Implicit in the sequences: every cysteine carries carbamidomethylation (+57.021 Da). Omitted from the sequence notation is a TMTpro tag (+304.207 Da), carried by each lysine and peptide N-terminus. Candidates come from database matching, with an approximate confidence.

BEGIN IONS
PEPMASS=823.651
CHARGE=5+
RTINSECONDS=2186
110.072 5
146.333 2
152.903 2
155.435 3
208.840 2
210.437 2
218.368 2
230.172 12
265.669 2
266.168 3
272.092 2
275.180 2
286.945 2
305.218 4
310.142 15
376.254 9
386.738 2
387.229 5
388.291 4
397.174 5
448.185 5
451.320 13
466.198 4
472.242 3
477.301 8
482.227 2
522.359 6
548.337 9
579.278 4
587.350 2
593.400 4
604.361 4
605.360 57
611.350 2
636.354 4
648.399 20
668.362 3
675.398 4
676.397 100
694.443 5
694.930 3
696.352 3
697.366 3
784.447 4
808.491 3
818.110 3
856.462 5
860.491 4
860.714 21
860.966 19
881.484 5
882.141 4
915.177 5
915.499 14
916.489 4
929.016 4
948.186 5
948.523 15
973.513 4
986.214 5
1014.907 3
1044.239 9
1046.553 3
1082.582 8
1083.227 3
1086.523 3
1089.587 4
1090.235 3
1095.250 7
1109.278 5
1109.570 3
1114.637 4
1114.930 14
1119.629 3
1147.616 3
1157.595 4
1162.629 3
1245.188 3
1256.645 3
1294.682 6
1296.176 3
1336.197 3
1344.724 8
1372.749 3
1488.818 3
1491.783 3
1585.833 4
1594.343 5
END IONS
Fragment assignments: 110.072 [imm H], 305.218 [tag ion], 310.142 [int PPD], 376.254 [b(1)], 387.229 [int SSLV], 397.174 [int PPDS], 451.320 [y(1)], 477.301 [b(2)], 522.359 [y(2)], 548.337 [b(3)], 587.350 [b(4)-H2O], 593.400 [y(3)], 605.360 [b(4)], 648.399 [a(5)], 676.397 [b(5)], 694.443 [y(7)(2+)], 808.491 [y(5)], 881.484 [y(17)(3+)], 915.177 [y(18)(3+)], 929.016 [y(11)(2+)], 948.186 [y(19)(3+)], 1014.907 [y(21)(3+)]
Proposed sequence: ATAGAPPDSSLVTYELHSRPEQDKFSQAAK [0.99]
PTMs: only the fixed ones
Formula: C163[13C]21H292N42[15N]6O57
Calculated monoisotopic mass: 4113.1953 Da
Matched intensity: 48%
Protein's organism: Mus musculus
Neutral mass: 4113.219 Da
Residues whose order the peaks leave open: P6-S9, S10-L11, Y14-R19, P20-D23, K24-F25, S26-Q27

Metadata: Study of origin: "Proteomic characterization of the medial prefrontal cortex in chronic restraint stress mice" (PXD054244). Sampled organism(s): Mus musculus. Sample details: material: medial prefrontal cortex. Cleaved with trypsin. MS used: Orbitrap Fusion Lumos.